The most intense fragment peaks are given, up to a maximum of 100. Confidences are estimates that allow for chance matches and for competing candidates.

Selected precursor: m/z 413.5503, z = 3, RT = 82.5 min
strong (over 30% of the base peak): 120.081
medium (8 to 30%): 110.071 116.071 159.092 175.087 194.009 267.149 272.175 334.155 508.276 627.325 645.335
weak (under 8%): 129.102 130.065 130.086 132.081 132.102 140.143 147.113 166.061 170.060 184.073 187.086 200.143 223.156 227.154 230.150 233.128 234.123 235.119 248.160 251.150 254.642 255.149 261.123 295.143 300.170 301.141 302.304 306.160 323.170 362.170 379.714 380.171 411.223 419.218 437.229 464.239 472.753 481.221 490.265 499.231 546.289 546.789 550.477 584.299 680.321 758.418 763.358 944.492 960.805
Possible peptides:
1. FFWIHPYTK - confident
Mods: none
Chemical formula: C65H83N13O12
Bonds covered: 8 of 8
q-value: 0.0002
From protein: Pleckstrin homology-like domain (A0A0F7SMT2)
Location: 1494-1502
Fragment matches: imm(F) = 120.08, y4 = 508.28, a2 = 267.15, WI-28 internal = 272.18, imm(W) = 159.09, y2-17^2 = 116.07, y5-18 = 627.33, FW internal = 334.16, imm(H) = 110.07, y5 = 645.34, y2 = 248.16, FW-28 internal = 306.16, y6 = 758.42, y3 = 411.22, WIH internal = 437.23, y1-18 = 129.10, y7-17^2 = 464.24, y1 = 147.11, y5^2 = 323.17, HP internal = 235.12, y7^2 = 472.75, IH internal = 251.15, y1-17 = 130.09, y4^2 = 254.64, PYT internal = 362.17, y4-18 = 490.27, y2-18 = 230.15, PY-28 internal = 233.13, b2 = 295.14, PY internal = 261.12, y7 = 944.49, HPYT internal = 499.23, y6^2 = 379.71, b3 = 481.22, y8^2 isotope = 546.79, WI internal = 300.17, y8^2 = 546.29, FWIH internal = 584.30, IH-28 internal = 223.16

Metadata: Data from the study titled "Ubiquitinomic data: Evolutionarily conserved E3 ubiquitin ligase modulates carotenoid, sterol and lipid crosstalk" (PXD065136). The sample was prepared from Phaffia rhodozyma. Sample details: strain: CBS 6938; genotype: wild type; material: cells; time: 12 h culture; extract: K-ε-GG ubiquitin remnant peptide enrichment. Proteins were cut into peptides with trypsin. Instrument and fragmentation method: Q Exactive HF-X, HCD.